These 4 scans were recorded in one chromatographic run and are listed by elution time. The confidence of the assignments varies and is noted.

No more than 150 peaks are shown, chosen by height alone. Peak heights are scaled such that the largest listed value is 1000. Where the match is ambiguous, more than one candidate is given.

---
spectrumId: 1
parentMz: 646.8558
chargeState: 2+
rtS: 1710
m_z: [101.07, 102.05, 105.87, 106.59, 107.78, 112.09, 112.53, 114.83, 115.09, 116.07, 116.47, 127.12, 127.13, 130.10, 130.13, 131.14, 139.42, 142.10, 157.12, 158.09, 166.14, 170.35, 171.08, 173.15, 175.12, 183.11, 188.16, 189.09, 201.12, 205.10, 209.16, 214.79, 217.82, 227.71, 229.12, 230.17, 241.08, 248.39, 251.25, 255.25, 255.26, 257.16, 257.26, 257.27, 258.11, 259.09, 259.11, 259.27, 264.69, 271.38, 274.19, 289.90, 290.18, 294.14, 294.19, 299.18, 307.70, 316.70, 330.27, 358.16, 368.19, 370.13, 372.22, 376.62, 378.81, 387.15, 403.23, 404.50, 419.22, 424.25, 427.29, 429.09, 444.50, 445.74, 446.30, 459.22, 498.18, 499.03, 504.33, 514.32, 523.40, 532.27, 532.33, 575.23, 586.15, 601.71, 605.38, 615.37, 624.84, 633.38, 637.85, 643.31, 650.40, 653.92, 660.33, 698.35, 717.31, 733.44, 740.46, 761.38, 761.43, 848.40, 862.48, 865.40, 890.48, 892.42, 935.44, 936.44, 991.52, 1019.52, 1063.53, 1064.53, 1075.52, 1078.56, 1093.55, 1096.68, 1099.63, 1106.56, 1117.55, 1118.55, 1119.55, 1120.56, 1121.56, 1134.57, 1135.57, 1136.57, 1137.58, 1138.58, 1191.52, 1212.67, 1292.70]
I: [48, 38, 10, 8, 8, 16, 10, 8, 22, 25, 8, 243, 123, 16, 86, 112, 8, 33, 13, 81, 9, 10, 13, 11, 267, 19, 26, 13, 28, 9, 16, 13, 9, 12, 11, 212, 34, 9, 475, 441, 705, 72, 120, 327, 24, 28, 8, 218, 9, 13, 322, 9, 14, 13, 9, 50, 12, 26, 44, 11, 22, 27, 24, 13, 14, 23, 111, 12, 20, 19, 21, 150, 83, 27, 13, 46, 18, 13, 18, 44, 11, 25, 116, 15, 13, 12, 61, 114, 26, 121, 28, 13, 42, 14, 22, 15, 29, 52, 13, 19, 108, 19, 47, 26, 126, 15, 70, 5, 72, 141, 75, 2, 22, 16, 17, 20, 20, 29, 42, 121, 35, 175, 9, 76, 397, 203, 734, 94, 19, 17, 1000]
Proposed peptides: {"K(tmt)SSTQEEVR": 0.55, "(tmt)-KSSTQEEVR": 0.40}
These differ only in where the modification sits.
What each peak is under the best match: Imm-Q 101.07 | Imm-E 102.05 | Imm-R-NH3 112.09 | reporter ion 127.12 | reporter ion 127.13 | reporter ion 130.13 | reporter ion 131.14 | y(1)-NH3 158.09 | y(1) 175.12 | intact tag 230.17 | y(2)-NH3 257.16 | y(2) 274.19 | a(1) 330.27 | int EEV 358.16 | b(5)-H2O 2+ 372.22 | int QEE 387.15 | y(3) 403.23 | b(2)-H2O 427.29 | b(6) 2+ 445.74 | y(8)-H2O 2+ 459.22 | a(3) 504.33 | b(3)-H2O 514.32 | y(4) 532.27 | b(3) 532.33 | a(4) 605.38 | b(4)-H2O 615.37 | b(4) 633.38 | prec-H2O 2+ 637.85 | y(5)-NH3 643.31 | y(5) 660.33 | a(5) 733.44 | y(6) 761.38 | b(5) 761.43 | y(7) 848.40 | a(6) 862.48 | b(6) 890.48 | y(8) 935.44 | y(8) isotope 936.44 | a(7) 991.52 | b(7) 1019.52 | prec 1292.70

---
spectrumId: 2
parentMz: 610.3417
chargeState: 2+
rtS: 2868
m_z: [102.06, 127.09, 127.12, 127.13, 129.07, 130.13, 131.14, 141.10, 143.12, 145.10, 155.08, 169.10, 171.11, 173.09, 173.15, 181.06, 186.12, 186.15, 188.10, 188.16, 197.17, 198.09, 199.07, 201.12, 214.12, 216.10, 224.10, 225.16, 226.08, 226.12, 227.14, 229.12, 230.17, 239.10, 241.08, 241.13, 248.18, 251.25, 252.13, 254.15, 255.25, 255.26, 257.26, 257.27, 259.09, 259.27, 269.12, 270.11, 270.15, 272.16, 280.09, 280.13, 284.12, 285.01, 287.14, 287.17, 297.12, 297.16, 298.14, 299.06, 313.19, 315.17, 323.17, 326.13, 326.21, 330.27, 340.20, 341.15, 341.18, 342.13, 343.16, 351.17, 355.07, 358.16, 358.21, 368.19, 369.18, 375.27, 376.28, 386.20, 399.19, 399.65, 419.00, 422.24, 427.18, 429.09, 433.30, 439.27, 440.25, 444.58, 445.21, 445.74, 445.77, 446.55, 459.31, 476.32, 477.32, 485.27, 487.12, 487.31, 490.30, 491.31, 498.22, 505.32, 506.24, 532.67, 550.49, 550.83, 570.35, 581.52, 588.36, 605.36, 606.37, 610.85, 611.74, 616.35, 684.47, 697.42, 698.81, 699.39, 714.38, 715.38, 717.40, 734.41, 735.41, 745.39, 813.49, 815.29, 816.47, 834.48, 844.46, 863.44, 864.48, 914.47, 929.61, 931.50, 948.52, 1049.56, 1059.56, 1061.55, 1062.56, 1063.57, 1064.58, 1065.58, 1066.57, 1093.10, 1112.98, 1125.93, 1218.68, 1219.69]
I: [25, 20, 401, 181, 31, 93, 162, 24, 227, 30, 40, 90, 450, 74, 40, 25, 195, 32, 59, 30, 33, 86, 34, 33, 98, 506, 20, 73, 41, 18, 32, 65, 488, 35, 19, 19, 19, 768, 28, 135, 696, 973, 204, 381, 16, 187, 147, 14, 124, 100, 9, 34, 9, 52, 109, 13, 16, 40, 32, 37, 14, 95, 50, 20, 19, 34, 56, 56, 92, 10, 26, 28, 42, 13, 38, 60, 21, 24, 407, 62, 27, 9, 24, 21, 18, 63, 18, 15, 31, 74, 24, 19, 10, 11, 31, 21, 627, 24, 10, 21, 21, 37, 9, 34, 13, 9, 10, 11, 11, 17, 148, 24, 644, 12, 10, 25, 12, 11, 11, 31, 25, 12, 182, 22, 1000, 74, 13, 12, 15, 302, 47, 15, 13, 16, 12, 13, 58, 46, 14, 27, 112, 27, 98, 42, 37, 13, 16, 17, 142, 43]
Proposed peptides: {"VATNVEETK(tmt)": 0.99}
Calculated mass: 1218.6659 Da
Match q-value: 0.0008
What each peak is: Imm-E 102.06 | reporter ion 127.12 | reporter ion 127.13 | reporter ion 130.13 | reporter ion 131.14 | a(2) 143.12 | b(2) 171.11 | intact tag 230.17 | b(3)-H2O 254.15 | int ATN-H2O 269.12 | b(3) 272.16 | int ATN 287.14 | int TNV-H2O 297.16 | int TNV 315.17 | int NVE 343.16 | int VEE 358.16 | a(4) 358.21 | b(4)-H2O 368.19 | b(4)-NH3 369.18 | y(1) 376.28 | b(4) 386.20 | y(2)-H2O 459.31 | y(2) 477.32 | b(5) 485.27 | y(3)-H2O 588.36 | y(3) 606.37 | y(4)-H2O 717.40 | y(4) 735.41 | y(5)-H2O 816.47 | y(5) 834.48 | y(6)-NH3 931.50 | y(6) 948.52 | y(7) 1049.56

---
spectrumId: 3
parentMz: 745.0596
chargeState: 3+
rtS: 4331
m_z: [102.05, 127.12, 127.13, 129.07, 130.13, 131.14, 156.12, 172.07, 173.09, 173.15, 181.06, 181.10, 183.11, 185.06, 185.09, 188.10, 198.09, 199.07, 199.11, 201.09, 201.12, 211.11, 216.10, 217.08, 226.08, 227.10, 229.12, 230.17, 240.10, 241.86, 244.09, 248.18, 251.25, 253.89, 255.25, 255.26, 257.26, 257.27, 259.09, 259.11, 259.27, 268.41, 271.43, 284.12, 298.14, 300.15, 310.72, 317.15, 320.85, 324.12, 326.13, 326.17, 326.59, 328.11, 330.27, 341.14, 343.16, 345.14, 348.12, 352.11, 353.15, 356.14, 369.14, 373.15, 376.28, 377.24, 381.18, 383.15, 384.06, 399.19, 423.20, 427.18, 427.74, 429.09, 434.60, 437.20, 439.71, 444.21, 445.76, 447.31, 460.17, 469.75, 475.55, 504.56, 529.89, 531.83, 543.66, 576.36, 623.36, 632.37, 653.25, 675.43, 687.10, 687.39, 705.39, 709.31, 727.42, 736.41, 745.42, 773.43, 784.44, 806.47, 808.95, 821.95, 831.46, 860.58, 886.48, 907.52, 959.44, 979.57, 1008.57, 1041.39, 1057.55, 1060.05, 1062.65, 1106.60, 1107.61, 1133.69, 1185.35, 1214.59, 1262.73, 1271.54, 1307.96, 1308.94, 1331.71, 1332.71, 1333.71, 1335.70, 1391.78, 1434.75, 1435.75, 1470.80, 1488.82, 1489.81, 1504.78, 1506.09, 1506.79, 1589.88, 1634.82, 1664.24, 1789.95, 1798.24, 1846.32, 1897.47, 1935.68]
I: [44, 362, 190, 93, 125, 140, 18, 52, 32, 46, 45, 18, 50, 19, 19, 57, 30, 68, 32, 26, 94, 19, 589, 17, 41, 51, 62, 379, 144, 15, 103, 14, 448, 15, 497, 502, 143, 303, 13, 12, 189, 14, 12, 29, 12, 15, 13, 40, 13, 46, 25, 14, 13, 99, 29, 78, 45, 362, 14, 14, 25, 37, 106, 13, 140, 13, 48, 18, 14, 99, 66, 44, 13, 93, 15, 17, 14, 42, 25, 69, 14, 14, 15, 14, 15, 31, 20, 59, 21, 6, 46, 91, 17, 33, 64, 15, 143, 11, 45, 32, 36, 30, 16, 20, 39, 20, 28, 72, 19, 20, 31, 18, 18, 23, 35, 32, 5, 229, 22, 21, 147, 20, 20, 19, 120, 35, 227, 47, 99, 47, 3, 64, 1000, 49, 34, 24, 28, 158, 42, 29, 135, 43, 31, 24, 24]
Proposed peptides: {"TNEVEATPEEAK(tmt)EEAK(tmt)": 0.99}
Calculated mass: 2232.1527 Da
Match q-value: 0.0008
What each peak is: Imm-E 102.05 | reporter ion 127.12 | reporter ion 127.13 | reporter ion 130.13 | reporter ion 131.14 | a(2) 188.10 | b(2)-H2O 198.09 | b(2)-NH3 199.07 | b(2) 216.10 | intact tag 230.17 | int VEA 300.15 | a(3) 317.15 | b(3)-NH3 328.11 | int NEV 343.16 | b(3) 345.14 | int PEE 356.14 | y(1) 376.28 | int EATP 399.19 | b(4)-NH3 427.18 | b(4) 444.21 | y(2) 447.31 | y(5) 2+ 531.83 | y(3) 576.36 | y(7)-NH3 2+ 623.36 | y(4)-H2O 687.39 | y(4) 705.39 | y(9)-NH3 2+ 736.41 | int PEEAK(tmt) 784.44 | y(11)-H2O 2+ 821.95 | y(12)-H2O 2+ 886.48 | y(15)-H2O 2+ 1057.55 | y(5) 1062.65 | y(6) 1133.69 | y(7) 1262.73 | y(8) 1391.78 | y(9)-H2O 1470.80 | y(9) 1488.82 | y(10) 1589.88 | y(12) 1789.95

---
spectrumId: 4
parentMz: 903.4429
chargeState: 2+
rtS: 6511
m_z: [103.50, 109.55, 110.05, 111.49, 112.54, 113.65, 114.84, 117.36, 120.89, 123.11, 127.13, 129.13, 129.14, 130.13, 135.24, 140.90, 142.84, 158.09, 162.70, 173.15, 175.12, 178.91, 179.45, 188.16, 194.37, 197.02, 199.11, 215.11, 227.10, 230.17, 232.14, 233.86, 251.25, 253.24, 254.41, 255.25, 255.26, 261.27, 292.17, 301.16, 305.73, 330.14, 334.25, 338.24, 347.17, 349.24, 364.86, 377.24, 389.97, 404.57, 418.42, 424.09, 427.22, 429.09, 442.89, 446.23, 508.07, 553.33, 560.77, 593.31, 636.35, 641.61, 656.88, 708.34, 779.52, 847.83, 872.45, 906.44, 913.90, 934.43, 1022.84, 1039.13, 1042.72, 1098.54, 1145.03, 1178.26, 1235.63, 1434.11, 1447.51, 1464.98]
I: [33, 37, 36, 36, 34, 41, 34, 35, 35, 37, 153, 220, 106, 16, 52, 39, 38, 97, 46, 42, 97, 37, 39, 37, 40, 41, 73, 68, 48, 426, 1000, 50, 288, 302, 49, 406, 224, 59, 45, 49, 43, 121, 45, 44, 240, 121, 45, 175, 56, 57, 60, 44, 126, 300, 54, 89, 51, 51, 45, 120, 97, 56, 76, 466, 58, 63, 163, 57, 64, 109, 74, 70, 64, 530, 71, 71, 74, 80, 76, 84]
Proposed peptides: {"(tmt)-FTDDPEPTVEVN(deam)GR": 0.99}
Calculated mass: 1804.8682 Da
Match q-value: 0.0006
What each peak is: reporter ion 127.13 | reporter ion 129.13 | reporter ion 129.14 | reporter ion 130.13 | y(1)-NH3 158.09 | y(1) 175.12 | int PT 199.11 | y(2)-NH3 215.11 | int PE 227.10 | intact tag 230.17 | y(2) 232.14 | y(3)-NH3 330.14 | y(3) 347.17 | a(1) 349.24 | b(1) 377.24 | int EPTV 427.22 | y(4) 446.23 | b(3) 593.31 | b(4) 708.34 | y(8) 872.45 | a(6) 906.44 | b(6) 934.43 | y(10) 1098.54

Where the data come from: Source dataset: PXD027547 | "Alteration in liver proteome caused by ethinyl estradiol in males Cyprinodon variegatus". Sample species: Cyprinodon variegatus. Experimental condition: run type: fraction series; material: liver; sex: male; TMT mix: 5 ethinyl estradiol 100 ng/L pools and 5 solvent control (DMSO) pools; time: 7 days exposure. Enzyme: trypsin. MS used: LTQ Orbitrap Elite.